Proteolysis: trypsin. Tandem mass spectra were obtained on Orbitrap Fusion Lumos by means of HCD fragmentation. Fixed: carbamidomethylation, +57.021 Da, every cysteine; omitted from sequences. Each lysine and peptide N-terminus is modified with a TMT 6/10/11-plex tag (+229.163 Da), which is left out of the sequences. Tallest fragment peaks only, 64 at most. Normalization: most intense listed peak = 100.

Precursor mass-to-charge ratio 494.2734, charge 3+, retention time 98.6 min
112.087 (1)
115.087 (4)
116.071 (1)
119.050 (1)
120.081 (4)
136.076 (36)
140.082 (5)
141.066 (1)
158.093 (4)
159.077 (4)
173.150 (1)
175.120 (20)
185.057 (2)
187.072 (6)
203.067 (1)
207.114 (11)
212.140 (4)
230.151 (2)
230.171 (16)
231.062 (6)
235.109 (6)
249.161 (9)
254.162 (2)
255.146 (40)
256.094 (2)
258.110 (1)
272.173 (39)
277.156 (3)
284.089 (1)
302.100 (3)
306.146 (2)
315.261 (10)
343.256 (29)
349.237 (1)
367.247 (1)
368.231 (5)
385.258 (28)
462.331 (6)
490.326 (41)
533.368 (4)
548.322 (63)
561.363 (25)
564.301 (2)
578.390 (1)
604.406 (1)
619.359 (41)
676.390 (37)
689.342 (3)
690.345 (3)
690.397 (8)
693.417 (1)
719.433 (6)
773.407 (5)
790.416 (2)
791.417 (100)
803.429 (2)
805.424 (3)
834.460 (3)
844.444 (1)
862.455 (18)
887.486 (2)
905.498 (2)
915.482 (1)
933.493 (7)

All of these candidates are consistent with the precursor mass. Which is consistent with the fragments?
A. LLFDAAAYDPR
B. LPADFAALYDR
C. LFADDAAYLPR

C. b and y ions with a match: 3 for A, 2 for B and 14 for C.

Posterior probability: 99%
Peak assignments: Imm-R-NH3 (112.087), Imm-F (120.081), Imm-Y (136.076), y1-NH3 (158.093), AD-CO internal (159.077), y1 (175.120), AD internal (187.072), DD-CO internal (203.067), AY-CO internal (207.114), intact tag (230.171), DD internal (231.062), AY internal (235.109), YL-CO internal (249.161), y2-H2O (254.162), y2-NH3 (255.146), DAA internal (258.110), y2 (272.173), YL internal (277.156), ADD internal (302.100), AAY internal (306.146), a1 (315.261), b1 (343.256), y3-H2O (367.247), y3-NH3 (368.231), y3 (385.258), a2 (462.331), b2 (490.326), a3 (533.368), y4 (548.322), b3 (561.363), y5 (619.359), b4 (676.390), y6 (690.397), b5-H2O (773.407), b5 (791.417), y7 (805.424), a6 (834.460), b6-H2O (844.444), b6 (862.455), a7 (905.498), b7-H2O (915.482), b7 (933.493)